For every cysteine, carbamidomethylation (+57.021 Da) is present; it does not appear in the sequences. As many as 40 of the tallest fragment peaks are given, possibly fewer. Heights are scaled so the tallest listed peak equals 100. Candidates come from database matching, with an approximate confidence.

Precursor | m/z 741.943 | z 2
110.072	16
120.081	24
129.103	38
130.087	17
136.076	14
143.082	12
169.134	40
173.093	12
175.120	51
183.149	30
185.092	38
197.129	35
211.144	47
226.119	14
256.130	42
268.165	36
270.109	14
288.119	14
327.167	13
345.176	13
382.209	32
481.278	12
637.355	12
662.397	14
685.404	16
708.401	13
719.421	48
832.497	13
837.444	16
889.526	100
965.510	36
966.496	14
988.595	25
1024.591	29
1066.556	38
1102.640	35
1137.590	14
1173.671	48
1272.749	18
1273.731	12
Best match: IPVANVGIGPVYKR
Estimated probability: 0.99
Modifications: none
Formula: C69H115N19O17
Matched intensity: 58%
Bond coverage: 10 of 13
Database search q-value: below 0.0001
Protein: Eukaryotic translation initiation factor 5B (NCU05270, Q7S829)
Location: 881-894
Protein's organism: Neurospora crassa
Fragment matches: y8 889.526, y1 175.120, y6 719.421, y11 1173.671, b2 211.144, internal-PV-CO 169.134, internal-PVA 268.165, y10 1102.640, internal-PV 197.129, internal-PVAN 382.209, a2 183.149, y9 988.595, y12 1272.749, y13^2+ 685.404, Y immonium 136.076, y5 662.397, y7 832.497, internal-PVANV 481.278

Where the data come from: Taxon: Neurospora crassa. Recorded for this sample: strain: FGSC 2489; genotype: wild type; medium: Vogel's salts, pre-grown on 2% sucrose; treatment: D-galacturonic acid + L-rhamnose; dose: 1 mM each; time: 2 minute. Proteolysis: trypsin. For these measurements the instrument was Q Exactive.